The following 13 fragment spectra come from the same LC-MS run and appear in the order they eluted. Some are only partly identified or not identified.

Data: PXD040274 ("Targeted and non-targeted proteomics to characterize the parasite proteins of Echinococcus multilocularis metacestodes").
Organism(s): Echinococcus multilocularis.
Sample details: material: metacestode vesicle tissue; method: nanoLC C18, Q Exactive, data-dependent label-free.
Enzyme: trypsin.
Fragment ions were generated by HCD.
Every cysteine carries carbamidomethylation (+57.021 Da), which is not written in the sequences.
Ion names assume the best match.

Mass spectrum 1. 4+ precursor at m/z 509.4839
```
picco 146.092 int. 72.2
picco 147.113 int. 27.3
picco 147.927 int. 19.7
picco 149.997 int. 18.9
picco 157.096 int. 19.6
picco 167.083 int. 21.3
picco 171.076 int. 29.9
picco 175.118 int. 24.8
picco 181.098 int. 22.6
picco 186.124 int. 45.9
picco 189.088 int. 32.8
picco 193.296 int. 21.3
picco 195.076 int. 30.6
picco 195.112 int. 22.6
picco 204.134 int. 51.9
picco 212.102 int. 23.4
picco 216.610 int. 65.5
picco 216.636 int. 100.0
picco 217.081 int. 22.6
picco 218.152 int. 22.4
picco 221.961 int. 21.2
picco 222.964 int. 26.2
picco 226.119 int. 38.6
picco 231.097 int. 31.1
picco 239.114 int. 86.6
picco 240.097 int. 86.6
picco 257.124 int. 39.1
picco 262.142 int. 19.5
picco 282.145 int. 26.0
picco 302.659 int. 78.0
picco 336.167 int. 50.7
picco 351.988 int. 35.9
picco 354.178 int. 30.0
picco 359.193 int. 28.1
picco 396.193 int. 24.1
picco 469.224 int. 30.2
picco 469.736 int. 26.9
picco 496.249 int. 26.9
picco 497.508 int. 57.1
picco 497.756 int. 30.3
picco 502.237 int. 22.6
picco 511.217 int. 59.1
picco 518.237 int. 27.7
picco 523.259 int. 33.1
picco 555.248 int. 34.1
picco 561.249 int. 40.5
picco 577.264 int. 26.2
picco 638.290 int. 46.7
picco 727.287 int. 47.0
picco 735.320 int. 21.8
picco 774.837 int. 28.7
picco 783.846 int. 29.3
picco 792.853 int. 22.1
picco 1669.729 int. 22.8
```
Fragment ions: {"y2 +DP": 231.097, "y3 +K": 359.193, "y4 +H": 496.249, "y9(2+)": 469.736, "y15(2+)": 792.853, "y16(3+) +P": 561.249, "b2 +QQ": 257.124, "b3 +P": 354.178, "y10-NH3(2+)": 518.237, "y15-H2O(2+)": 783.846, "b2-H2O": 239.114, "b2-NH3": 240.097, "b3-H2O": 336.167, "internal-PPS": 282.145, "internal-PPSND": 511.217}
Match: QQPPSNDTDNGKDAAHKDP
Conf.: 0.90
Elemental formula: C82H127N27O34 | Calculated monoisotopic mass: 2033.9039 Da | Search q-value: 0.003 | Protein match: Small glutamine rich tetratricopeptide (EmuJ_000428500, A0A068XXC1) | Neutral mass: 2033.906 Da

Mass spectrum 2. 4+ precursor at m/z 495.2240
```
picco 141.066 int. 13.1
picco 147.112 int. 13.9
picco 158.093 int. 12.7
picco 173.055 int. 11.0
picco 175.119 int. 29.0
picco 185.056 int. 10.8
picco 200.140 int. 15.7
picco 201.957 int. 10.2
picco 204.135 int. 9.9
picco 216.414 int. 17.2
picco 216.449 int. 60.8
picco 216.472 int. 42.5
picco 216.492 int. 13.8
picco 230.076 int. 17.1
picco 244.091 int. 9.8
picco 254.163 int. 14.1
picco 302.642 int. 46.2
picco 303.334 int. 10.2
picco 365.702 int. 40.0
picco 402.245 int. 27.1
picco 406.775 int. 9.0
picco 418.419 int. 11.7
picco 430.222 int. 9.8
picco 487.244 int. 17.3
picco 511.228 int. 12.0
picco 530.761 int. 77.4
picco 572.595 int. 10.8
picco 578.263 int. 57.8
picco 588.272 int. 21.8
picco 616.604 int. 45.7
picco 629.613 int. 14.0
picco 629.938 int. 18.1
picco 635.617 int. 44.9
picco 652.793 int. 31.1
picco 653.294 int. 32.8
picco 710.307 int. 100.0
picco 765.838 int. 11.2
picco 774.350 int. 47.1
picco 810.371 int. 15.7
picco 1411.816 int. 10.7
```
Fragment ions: none made
Match: unknown
Neutral mass: 1976.867 Da

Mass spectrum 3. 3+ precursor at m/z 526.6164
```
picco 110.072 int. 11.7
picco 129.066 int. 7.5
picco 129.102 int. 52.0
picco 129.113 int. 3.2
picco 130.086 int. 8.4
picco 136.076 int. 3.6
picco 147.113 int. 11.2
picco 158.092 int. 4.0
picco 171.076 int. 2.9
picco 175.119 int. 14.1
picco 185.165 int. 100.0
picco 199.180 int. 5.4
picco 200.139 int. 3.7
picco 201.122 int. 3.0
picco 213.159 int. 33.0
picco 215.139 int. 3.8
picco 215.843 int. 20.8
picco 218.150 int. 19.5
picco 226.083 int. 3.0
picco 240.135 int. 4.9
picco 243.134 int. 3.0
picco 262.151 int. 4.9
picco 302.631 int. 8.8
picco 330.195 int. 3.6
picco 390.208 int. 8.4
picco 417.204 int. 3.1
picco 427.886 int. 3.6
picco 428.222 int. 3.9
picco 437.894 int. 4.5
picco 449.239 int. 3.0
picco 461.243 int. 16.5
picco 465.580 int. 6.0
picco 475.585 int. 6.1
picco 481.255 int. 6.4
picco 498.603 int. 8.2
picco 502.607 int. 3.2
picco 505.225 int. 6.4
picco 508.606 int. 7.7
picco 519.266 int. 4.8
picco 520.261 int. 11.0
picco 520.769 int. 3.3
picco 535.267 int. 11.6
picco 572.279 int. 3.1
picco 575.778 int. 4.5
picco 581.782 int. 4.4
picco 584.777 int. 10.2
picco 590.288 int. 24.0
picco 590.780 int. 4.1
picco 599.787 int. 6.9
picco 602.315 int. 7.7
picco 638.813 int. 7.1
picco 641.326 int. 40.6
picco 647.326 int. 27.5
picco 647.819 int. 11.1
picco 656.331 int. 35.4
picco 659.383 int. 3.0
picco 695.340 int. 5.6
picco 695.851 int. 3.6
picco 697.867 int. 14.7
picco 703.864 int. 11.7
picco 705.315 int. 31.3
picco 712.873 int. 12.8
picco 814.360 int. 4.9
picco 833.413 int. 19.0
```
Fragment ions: none made
Match: none found
Neutral mass: 1576.827 Da

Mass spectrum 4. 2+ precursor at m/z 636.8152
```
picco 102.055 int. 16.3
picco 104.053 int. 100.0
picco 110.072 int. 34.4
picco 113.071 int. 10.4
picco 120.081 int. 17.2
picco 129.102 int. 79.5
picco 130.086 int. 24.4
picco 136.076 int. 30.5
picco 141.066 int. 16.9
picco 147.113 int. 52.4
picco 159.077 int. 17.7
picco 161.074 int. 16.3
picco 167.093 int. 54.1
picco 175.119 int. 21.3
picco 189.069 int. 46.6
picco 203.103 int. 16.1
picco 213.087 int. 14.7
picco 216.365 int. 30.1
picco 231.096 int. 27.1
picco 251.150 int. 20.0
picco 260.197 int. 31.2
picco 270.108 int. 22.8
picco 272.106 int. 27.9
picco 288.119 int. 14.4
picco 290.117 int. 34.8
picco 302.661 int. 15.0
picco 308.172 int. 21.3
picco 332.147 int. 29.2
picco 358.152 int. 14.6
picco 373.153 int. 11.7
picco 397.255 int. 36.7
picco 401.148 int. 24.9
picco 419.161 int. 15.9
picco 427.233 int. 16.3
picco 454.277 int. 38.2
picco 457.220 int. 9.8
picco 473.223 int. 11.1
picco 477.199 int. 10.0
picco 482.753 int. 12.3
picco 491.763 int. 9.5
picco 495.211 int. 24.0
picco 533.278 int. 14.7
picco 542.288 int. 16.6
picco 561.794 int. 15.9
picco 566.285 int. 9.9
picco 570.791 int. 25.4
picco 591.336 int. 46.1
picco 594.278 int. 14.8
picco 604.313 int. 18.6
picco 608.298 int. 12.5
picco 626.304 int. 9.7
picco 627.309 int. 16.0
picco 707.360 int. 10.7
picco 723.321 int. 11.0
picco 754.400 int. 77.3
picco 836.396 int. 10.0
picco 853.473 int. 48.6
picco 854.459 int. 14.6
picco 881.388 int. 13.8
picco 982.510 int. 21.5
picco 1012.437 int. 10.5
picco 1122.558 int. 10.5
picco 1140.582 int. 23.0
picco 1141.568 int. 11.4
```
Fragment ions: none made
Match: no peptide assigned
Neutral mass: 1271.616 Da

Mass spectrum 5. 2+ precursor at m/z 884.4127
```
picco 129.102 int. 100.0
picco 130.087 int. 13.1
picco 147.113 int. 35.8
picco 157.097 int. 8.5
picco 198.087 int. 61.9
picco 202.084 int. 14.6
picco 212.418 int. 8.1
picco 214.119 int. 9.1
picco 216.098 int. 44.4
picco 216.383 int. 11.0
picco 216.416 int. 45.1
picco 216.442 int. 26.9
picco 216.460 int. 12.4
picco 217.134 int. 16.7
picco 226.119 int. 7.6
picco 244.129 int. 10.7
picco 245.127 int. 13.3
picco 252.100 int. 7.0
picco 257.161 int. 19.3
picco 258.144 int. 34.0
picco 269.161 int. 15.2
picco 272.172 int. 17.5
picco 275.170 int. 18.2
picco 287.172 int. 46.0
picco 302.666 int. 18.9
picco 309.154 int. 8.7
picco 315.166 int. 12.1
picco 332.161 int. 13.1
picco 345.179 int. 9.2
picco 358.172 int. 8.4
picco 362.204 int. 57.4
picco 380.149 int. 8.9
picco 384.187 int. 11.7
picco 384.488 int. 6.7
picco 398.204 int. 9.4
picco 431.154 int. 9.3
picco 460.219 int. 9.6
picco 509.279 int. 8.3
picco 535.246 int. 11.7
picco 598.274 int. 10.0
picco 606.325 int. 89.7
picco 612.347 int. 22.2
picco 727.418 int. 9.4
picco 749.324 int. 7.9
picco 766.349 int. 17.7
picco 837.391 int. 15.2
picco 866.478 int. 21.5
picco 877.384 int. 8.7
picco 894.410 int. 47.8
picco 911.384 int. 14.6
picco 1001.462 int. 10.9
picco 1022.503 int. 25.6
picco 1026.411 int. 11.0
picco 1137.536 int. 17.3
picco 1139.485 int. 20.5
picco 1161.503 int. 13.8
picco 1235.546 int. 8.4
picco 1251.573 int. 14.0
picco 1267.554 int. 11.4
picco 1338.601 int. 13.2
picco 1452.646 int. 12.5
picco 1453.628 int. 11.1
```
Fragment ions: {"y1 +K": 147.113, "y2 +Q": 275.170, "y3 +S": 362.204, "y4 +F": 509.279, "y5 +P": 606.325, "y6 +C": 766.349, "y7 +A": 837.391, "y8 +G": 894.410, "y9 +K": 1022.503, "y10 +D": 1137.536, "y11 +N": 1251.573, "y12 +S": 1338.601, "y13 +N": 1452.646, "b3 +ASG": 216.098, "b4 +V": 315.166, "b11": 1001.462, "b12 +C": 1161.503, "y1-H2O": 129.102, "y1-NH3": 130.087, "y2-H2O": 257.161, "y2-NH3": 258.144, "y3-NH3": 345.179, "y6-NH3": 749.324, "y8-NH3": 877.384, "b3-H2O": 198.087, "a4": 287.172, "internal-GV": 157.097, "internal-NS": 202.084, "internal-VN": 214.119, "internal-PF-CO": 217.134, "internal-DK": 244.129, "internal-PF": 245.127, "internal-PFS": 332.161, "internal-NDK": 358.172, "internal-NSND": 431.154, "internal-PFSQ": 460.219}
Match: ASGVNSNDKGACPFSQK as its M+1 isotope
Conf.: 0.90
Elemental formula: C72H115N23O27S | Calculated monoisotopic mass: 1765.8053 Da | Neutral mass: 1766.811 Da (M+1 peak)

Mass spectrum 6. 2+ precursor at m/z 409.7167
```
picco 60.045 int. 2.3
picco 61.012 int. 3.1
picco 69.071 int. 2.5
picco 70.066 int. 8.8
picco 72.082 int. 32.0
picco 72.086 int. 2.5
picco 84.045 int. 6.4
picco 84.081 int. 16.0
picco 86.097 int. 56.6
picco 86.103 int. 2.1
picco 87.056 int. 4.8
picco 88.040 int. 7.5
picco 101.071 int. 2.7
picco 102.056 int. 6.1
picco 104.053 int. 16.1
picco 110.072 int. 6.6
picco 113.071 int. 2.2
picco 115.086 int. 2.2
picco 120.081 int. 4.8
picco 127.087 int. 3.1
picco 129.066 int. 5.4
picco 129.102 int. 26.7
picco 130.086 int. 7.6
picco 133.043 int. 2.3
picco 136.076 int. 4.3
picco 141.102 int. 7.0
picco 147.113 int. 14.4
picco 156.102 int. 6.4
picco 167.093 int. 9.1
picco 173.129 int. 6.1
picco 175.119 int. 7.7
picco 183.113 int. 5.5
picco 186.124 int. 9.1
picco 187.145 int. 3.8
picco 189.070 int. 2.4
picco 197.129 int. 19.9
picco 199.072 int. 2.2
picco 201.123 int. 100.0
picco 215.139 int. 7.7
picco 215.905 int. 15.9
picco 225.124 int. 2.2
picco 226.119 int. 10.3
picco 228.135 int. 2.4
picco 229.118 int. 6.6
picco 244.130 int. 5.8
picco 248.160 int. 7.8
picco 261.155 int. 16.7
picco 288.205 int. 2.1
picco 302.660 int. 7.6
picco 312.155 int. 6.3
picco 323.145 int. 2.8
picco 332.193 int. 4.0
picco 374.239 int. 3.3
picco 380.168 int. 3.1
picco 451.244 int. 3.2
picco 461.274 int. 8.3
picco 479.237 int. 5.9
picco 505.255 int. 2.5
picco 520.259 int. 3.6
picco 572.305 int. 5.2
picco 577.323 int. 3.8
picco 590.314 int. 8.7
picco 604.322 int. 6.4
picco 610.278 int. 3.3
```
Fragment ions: {"y1 +K": 147.113, "y2 +N": 261.155, "y3 +L": 374.239, "y4 +S": 461.274, "y5 +E": 590.314, "b2 +DI": 229.118, "y1-H2O": 129.102, "y1-NH3": 130.086, "y2-NH3": 244.130, "y5-H2O": 572.305, "a1": 88.040, "a2": 201.123, "internal-LN": 228.135, "S immonium": 60.045, "E-H2O immonium": 84.045, "K-NH3 immonium": 84.081, "L/I immonium": 86.097, "N immonium": 87.056, "E immonium": 102.056}
Match: DIESLNK
Conf.: 0.80
Neutral mass: 817.419 Da

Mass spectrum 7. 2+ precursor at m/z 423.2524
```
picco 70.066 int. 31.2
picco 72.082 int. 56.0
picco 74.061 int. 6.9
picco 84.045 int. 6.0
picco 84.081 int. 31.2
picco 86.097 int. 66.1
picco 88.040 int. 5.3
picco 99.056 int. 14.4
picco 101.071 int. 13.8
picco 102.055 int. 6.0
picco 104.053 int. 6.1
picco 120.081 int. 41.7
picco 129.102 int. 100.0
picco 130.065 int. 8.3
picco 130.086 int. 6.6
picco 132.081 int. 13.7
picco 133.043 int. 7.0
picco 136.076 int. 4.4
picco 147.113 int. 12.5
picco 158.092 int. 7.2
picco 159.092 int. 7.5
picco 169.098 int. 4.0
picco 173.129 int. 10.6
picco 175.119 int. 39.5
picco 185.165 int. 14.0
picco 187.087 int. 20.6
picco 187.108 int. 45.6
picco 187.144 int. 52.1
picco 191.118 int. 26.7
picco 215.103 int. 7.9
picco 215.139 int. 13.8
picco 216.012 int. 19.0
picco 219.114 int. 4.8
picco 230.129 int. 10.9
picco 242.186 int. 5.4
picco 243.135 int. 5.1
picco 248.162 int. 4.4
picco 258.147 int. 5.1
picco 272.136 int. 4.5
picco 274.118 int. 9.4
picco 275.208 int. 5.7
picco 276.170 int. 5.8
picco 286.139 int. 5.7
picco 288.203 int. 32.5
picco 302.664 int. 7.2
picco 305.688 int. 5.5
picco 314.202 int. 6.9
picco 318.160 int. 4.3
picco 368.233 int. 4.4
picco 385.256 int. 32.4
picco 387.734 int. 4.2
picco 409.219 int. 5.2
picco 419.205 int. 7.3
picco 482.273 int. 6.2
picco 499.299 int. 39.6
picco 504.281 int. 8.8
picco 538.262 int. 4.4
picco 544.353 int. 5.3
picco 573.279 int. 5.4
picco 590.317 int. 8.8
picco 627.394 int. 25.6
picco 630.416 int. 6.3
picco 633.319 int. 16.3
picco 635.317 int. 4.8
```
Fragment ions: {"y1 +R": 175.119, "y2 +L": 288.203, "y3 +P": 385.256, "y4 +N": 499.299, "y5 +K": 627.394, "y5(2+)": 314.202, "y6(2+) +F": 387.734, "b2 +AF": 219.114, "y1-NH3": 158.092, "y3-NH3": 368.233, "y4-NH3": 482.273, "y5-NH3(2+)": 305.688, "a2": 191.118, "P immonium": 70.066, "K-NH3 immonium": 84.081, "L/I immonium": 86.097, "F immonium": 120.081}
Match: AFKNPLR
Conf.: 0.95
Elemental formula: C39H64N12O9 | Calculated monoisotopic mass: 844.4919 Da | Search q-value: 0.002 | Protein match: Annexin (EmuJ_000041300, A0A087VX61) | Neutral mass: 844.490 Da

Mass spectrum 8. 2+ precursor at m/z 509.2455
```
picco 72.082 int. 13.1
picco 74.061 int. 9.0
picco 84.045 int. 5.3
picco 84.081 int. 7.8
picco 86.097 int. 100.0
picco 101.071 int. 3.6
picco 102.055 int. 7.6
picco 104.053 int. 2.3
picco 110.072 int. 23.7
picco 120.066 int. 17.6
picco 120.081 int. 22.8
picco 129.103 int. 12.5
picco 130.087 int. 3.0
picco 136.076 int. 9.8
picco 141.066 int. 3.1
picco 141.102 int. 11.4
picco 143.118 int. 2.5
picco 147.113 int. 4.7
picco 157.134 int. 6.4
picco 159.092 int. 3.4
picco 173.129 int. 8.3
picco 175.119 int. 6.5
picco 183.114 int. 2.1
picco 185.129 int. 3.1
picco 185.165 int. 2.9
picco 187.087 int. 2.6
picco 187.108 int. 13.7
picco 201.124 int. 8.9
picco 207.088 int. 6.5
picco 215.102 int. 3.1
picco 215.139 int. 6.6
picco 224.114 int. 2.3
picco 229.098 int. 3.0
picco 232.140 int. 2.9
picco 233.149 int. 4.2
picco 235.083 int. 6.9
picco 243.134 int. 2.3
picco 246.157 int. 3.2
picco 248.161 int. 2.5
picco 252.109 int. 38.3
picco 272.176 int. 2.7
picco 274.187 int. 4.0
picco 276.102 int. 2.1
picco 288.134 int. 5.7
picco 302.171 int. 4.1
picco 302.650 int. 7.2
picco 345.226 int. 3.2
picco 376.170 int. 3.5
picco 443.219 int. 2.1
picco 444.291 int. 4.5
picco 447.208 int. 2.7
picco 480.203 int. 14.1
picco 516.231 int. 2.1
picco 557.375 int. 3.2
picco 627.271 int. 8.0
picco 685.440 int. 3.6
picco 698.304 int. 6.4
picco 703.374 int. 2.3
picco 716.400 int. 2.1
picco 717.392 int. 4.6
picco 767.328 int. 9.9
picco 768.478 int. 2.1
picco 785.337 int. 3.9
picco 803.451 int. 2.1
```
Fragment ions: none made
Match: unknown
Neutral mass: 1016.476 Da

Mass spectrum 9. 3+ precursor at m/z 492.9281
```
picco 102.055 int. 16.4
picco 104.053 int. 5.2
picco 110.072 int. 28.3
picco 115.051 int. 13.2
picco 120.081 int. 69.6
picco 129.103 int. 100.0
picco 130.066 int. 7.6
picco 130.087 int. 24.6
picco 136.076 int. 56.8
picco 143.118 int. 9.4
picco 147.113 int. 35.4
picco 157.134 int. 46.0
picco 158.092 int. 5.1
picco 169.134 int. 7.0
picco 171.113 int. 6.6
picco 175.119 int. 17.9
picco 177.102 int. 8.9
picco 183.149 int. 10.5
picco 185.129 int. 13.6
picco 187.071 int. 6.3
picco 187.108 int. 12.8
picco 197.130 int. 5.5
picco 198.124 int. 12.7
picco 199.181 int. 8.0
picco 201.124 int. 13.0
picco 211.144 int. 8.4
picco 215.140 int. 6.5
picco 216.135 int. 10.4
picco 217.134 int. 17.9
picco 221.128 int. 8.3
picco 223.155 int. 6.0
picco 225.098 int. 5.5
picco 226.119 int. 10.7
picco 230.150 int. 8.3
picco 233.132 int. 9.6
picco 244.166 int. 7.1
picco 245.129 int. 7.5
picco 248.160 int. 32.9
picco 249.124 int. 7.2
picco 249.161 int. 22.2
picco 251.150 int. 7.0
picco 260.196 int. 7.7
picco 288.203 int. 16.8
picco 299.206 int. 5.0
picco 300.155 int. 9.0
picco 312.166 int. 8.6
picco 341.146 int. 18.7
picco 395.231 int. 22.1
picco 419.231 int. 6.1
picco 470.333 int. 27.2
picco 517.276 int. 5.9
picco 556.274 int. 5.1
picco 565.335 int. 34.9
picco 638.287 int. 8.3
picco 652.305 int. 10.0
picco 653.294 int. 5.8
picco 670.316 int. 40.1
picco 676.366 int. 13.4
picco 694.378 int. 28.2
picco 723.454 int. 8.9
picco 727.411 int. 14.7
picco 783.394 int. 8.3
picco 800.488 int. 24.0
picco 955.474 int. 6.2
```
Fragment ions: {"y1 +K": 147.113, "y1-H2O": 129.103, "y1-NH3": 130.087, "y2-NH3": 201.124, "y3-H2O": 299.206, "b3-H2O": 312.166, "M immonium": 104.053, "F immonium": 120.081}
Match: NSKPFVCVPMVAK
Conf.: 0.60
Neutral mass: 1475.762 Da

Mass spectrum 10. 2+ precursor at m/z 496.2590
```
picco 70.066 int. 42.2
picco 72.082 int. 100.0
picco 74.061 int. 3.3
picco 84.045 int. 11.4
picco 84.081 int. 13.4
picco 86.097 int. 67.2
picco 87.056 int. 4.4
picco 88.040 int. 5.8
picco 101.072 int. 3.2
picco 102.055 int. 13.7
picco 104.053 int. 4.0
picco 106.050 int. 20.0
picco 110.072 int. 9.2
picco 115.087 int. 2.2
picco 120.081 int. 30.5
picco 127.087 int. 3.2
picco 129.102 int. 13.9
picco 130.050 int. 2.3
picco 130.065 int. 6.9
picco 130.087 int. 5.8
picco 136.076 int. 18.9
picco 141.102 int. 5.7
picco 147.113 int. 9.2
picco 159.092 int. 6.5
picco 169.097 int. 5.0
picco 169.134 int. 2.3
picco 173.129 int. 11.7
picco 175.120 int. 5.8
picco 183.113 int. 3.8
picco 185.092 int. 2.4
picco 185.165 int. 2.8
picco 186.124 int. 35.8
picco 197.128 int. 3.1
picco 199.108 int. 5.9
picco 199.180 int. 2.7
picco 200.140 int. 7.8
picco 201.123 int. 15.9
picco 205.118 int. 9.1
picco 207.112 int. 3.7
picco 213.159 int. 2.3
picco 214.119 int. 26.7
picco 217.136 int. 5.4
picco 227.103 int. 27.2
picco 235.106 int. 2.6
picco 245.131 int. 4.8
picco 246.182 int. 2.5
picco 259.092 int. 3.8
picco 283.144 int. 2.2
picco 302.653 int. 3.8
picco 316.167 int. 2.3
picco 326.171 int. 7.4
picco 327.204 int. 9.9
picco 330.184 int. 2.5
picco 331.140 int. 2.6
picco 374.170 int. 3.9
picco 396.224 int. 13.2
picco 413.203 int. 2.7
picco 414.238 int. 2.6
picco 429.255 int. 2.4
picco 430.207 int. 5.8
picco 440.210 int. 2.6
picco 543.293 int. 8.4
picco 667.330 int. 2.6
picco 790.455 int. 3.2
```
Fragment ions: {"y1 +S": 106.050, "y2 +V": 205.118, "b2 +NV": 214.119, "b3 +L": 327.204, "b4 +S": 414.238, "y1-H2O": 88.040, "y4-H2O": 413.203, "b4-H2O": 396.224, "b5-H2O": 543.293, "a1": 87.056, "a2": 186.124, "internal-LS-CO": 173.129, "internal-LS-H2O": 183.113, "internal-VL-CO": 185.165, "internal-PE-CO": 199.108, "internal-LS": 201.123, "internal-VL": 213.159, "internal-FP-CO": 217.136, "internal-PE": 227.103, "internal-FP": 245.131, "internal-PEV": 326.171, "internal-FPE": 374.170, "P immonium": 70.066, "V immonium": 72.082, "E-H2O immonium": 84.045, "L/I immonium": 86.097, "E immonium": 102.055, "F immonium": 120.081}
Match: NVLSFPEVS
Conf.: 0.65
Neutral mass: 990.503 Da

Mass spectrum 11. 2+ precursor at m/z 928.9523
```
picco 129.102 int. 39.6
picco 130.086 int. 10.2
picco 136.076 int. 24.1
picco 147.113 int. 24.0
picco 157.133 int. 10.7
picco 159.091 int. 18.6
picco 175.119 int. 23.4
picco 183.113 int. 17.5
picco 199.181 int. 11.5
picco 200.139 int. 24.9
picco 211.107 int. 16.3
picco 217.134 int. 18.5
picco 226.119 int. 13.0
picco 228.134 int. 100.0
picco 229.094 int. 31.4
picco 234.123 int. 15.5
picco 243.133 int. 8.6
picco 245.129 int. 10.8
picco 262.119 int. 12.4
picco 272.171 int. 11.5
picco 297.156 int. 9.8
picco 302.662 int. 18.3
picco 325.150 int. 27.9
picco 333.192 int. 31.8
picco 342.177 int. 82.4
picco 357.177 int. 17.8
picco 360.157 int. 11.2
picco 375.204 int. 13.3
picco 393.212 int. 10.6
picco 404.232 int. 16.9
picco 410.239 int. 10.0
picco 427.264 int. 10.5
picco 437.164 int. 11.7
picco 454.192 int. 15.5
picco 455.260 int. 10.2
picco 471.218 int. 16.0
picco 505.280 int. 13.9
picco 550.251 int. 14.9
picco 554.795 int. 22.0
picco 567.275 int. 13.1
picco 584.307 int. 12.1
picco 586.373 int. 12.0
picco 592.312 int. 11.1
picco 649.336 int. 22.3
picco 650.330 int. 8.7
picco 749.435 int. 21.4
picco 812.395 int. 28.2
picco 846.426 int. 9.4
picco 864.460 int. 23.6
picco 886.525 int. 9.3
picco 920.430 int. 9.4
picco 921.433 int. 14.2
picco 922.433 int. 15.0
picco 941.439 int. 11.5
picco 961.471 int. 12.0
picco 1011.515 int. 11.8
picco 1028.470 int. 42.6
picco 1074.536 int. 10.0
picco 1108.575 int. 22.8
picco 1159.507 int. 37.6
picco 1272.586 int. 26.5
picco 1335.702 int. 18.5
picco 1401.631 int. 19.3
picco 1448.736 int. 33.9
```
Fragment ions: none made
Match: no reliable match
Neutral mass: 1855.890 Da

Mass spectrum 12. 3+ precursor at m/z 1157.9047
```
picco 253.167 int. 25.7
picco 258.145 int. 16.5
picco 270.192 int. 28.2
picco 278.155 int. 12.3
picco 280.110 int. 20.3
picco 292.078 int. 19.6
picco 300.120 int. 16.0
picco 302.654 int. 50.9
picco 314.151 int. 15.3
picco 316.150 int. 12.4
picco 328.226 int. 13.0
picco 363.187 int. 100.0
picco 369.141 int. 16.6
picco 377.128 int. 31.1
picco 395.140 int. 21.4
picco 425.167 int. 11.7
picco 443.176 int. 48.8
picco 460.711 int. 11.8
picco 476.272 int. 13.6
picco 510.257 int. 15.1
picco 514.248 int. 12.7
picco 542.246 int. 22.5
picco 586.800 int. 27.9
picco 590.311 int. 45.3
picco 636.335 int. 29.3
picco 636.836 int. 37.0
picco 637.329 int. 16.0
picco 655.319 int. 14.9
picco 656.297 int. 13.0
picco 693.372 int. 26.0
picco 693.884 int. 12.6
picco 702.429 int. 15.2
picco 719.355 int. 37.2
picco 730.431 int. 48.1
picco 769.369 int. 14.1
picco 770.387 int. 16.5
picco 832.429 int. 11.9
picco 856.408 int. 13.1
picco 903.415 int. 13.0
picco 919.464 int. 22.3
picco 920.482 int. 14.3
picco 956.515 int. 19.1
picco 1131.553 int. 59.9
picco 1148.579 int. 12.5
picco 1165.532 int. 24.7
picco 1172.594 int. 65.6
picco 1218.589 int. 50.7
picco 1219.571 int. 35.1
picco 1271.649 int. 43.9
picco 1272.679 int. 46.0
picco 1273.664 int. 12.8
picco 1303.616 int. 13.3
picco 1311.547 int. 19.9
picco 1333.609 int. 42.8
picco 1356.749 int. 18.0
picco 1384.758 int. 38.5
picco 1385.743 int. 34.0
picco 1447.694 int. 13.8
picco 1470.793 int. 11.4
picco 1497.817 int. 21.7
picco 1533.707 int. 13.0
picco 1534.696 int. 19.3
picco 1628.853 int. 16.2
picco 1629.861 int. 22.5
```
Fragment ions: none made
Match: unknown
Neutral mass: 3470.692 Da

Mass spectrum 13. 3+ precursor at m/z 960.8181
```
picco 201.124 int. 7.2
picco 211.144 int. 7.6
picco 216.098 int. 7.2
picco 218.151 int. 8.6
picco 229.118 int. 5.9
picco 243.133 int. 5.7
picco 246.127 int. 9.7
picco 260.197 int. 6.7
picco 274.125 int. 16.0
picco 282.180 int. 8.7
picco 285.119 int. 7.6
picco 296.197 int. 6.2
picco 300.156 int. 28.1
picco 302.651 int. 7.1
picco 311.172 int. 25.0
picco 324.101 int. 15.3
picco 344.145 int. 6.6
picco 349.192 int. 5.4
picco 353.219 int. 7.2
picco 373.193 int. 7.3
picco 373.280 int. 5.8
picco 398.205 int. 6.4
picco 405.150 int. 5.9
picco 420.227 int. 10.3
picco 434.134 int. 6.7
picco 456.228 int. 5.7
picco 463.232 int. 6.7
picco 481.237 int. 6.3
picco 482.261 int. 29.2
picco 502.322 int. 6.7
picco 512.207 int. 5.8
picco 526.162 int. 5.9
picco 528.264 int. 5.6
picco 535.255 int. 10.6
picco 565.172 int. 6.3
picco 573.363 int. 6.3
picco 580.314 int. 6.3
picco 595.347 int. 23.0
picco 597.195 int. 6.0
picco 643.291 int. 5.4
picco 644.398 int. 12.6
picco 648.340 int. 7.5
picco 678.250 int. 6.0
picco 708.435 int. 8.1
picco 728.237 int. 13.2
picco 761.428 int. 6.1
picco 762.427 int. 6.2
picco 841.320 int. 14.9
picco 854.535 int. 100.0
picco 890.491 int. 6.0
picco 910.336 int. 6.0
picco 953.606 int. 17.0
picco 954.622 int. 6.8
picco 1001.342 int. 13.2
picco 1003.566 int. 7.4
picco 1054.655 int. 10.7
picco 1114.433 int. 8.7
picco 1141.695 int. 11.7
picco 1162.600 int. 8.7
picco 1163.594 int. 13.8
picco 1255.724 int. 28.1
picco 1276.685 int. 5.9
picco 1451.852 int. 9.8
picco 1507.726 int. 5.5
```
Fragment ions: none made
Match: no confident match
Neutral mass: 2879.432 Da